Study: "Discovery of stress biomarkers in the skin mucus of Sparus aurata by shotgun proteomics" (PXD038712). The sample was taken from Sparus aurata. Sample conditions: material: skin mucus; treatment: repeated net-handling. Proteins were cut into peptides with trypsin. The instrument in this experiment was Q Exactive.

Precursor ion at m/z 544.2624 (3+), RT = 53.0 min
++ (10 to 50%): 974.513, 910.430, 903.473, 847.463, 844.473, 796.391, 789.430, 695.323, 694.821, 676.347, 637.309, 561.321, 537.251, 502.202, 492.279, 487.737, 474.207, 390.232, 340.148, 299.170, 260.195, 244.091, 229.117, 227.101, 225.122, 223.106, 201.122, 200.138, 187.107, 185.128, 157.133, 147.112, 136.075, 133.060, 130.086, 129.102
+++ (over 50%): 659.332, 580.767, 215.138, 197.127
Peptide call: ELDLSYNHPGDSGVK
Probability correct: 99%
Formula: C70H107N19O26 | Monoisotopic mass: 1629.7635 Da | Precursor error: +1.2 ppm | Matched intensity: 58% | Bond coverage: 9 of 14 | Observed mass: 1629.765 Da | Order taken from the database: E1-L2, P9-D11, S12-V14
Ions assigned: y1 = 147.112; y4 = 390.232; y7 = 659.332; y8 = 796.391; y9 = 910.430; y10²⁺ = 537.251; y11²⁺ = 580.767; y12²⁺ = 637.309; y13²⁺ = 694.821; y1-H2O = 129.102; y1-NH3 = 130.086; y4-NH3²⁺ = 187.107; b2-H2O = 225.122; b3-H2O = 340.148; a2 = 215.138; LS internal = 201.122; LD internal = 229.117; SYNH internal = 502.202; imm Y = 136.075; y13²⁺ M+1 = 695.323